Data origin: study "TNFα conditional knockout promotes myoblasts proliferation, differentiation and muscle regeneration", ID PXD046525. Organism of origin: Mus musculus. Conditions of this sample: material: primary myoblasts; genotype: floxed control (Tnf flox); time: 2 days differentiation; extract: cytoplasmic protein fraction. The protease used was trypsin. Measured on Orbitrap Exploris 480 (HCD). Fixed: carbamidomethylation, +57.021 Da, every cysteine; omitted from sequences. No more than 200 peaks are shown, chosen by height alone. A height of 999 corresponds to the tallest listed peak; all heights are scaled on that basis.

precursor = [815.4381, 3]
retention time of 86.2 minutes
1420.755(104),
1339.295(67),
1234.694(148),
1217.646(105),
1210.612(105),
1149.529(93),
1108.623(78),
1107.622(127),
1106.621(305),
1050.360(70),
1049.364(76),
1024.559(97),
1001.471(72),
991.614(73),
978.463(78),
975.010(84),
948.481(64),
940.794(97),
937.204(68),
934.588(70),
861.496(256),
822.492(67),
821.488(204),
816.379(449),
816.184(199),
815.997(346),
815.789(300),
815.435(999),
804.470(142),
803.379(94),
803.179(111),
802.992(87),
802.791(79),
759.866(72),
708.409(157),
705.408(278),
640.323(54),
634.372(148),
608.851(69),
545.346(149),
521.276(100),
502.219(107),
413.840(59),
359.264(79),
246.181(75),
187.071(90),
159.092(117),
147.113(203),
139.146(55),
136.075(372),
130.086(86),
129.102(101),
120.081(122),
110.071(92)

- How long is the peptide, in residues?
  22 residues long.

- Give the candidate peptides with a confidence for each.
  VNHAVLAVGYGEQN[Deamidated]GLLYWIVK, probability 0.98

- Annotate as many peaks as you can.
  y1 = 147.113; y2 = 246.181; y3 = 359.264; y4 = 545.346; y5 = 708.409; y6 = 821.488; y7 = 934.588; y8 = 991.614; y9 = 1106.621; y10 = 1234.694; y12 = 1420.755; b5 = 521.276; b6 = 634.372; b7 = 705.408; b8 = 804.470; b9 = 861.496; b10 = 1024.559; b12 = 1210.612; y1-H2O = 129.102; y1-NH3 = 130.086; y10-NH3 = 1217.646; precursor+++ = 815.435; GE internal = 187.071; imm(H) = 110.071; imm(Y) = 136.075; imm(W) = 159.092; y6 isotope = 822.492; y9 isotope = 1107.622; y9 2nd isotope = 1108.623

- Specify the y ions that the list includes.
  y1, y2, y3, y4, y5, y6, y7, y8, y9, y10 and y12.

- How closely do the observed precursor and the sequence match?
  Calc. m/z 815.4373, error +1.0 ppm.

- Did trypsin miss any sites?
  None were missed.

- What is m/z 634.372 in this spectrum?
  m/z 634.372 is labelled b6, which refers to the first 6 residues (VNHAVL), charge 1+.